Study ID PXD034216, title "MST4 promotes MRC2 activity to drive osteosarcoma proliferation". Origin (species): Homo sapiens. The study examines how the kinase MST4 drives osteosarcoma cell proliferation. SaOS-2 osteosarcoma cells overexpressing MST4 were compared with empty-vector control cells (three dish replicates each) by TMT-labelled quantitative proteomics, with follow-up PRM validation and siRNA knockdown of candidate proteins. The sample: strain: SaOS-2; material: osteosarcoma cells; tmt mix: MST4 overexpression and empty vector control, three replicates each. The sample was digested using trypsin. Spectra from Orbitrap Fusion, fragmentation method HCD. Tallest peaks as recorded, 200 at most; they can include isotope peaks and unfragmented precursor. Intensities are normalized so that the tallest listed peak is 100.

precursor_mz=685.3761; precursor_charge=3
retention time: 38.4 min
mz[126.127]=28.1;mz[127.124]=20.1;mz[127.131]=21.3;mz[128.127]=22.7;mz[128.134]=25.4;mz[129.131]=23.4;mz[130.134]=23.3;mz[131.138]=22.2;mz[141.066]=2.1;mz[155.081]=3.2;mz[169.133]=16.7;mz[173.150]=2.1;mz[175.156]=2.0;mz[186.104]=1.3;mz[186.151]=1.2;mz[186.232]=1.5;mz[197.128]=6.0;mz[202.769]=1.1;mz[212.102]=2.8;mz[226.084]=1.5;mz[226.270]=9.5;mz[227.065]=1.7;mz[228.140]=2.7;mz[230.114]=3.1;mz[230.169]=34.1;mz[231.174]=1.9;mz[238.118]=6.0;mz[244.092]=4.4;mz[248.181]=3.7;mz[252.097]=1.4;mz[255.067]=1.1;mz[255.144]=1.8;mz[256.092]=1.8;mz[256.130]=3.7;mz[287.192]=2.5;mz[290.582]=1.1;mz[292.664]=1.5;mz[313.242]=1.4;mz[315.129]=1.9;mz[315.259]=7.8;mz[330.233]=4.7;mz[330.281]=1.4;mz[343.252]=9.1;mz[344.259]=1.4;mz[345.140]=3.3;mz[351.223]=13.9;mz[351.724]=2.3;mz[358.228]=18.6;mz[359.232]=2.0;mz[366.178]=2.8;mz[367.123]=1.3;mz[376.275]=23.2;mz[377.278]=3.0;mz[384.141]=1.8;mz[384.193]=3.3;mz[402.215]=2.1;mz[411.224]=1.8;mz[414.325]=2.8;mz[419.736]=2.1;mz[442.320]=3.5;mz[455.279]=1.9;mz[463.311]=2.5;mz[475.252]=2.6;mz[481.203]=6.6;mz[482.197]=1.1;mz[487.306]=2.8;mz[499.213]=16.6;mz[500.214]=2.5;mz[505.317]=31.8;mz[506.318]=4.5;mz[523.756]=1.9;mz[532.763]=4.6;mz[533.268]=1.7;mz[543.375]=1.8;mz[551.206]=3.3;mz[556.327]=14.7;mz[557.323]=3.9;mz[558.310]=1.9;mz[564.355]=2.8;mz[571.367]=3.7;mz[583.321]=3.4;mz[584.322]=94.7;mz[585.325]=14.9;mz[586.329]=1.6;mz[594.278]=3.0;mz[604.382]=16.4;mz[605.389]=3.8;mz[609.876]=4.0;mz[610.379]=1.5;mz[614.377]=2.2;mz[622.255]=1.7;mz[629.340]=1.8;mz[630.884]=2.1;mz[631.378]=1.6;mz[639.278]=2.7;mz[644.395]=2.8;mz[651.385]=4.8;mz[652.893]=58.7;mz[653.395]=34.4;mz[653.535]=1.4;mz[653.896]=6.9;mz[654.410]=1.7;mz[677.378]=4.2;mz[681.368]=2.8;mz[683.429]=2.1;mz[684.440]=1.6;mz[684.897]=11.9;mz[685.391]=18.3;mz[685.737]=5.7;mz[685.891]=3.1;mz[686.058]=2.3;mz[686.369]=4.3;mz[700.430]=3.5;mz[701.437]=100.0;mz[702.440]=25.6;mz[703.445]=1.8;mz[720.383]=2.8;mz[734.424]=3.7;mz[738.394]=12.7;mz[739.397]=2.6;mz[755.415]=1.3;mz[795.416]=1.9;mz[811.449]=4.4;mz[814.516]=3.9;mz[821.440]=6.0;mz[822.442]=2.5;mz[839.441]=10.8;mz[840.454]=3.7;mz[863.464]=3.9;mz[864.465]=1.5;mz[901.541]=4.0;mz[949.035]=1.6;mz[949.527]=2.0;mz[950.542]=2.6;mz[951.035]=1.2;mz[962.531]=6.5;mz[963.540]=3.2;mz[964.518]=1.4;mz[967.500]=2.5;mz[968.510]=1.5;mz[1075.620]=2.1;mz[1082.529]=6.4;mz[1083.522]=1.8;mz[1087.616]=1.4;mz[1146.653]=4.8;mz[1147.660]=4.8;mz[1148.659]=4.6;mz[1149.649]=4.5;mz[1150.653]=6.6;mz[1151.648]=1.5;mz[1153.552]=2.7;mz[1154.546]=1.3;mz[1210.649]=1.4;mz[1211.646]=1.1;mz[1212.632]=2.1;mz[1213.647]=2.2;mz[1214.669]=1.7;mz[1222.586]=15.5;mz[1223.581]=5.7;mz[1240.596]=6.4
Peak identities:
m/z 126.127: reporter
m/z 127.124: reporter
m/z 127.131: reporter
m/z 128.127: reporter
m/z 128.134: reporter
m/z 129.131: reporter
m/z 130.134: reporter
m/z 131.138: reporter
m/z 155.081: PG internal
m/z 169.133: PV-CO internal
m/z 197.128: PV internal
m/z 212.102: TQ-H2O internal
m/z 230.114: TQ internal
m/z 230.169: whole tag
m/z 231.174: whole tag M+1
m/z 238.118: PGT-H2O internal
m/z 244.092: QD internal
m/z 256.130: PGT internal
m/z 287.192: b1
m/z 315.129: QDA internal
m/z 330.233: a2
m/z 345.140: TQD internal
m/z 351.223: y4(2+)
m/z 351.724: y4(2+) M+1
m/z 358.228: b2
m/z 359.232: b2 M+1
m/z 376.275: y1
m/z 377.278: y1 M+1
m/z 455.279: b3
m/z 487.306: y2-H2O
m/z 499.213: PGTQD internal
m/z 500.214: PGTQD internal M+1
m/z 505.317: y2
m/z 506.318: y2 M+1
m/z 556.327: a4
m/z 584.322: b4
m/z 585.325: b4 M+1
m/z 586.329: b4 M+2
m/z 604.382: y3
m/z 605.389: y3 M+1
m/z 681.368: b5
m/z 683.429: y4-H2O
m/z 701.437: y4
m/z 702.440: y4 M+1
m/z 703.445: y4 M+2
m/z 720.383: b6-H2O
m/z 738.394: b6
m/z 739.397: b6 M+1
m/z 811.449: a7
m/z 814.516: y5
m/z 821.440: b7-H2O
m/z 822.442: b7-H2O M+1
m/z 839.441: b7
m/z 901.541: y6
m/z 967.500: b8
m/z 968.510: b8 M+1
m/z 1082.529: b9
m/z 1087.616: y8
m/z 1153.552: b10
m/z 1154.546: b10 M+1
m/z 1222.586: b11-H2O
m/z 1223.581: b11-H2O M+1
m/z 1240.596: b11
Candidate peptides:
1) (+229.16)-GAPEPGTQDASIPVEK(+229.16) [99%]
PTMs: a TMT 6/10/11-plex tag on the N-terminus and a TMT 6/10/11-plex tag on K16; Calculated monoisotopic mass: 2053.1097 Da; Backbone bonds with an ion: 15 of 15; Protein match: NAD-dependent protein deacylase sirtuin-5, mitochondrial (SIRT5, Q9NXA8); Protein positions: 188-203; Protein's organism: Homo sapiens; Order not fixed by the main ion series: none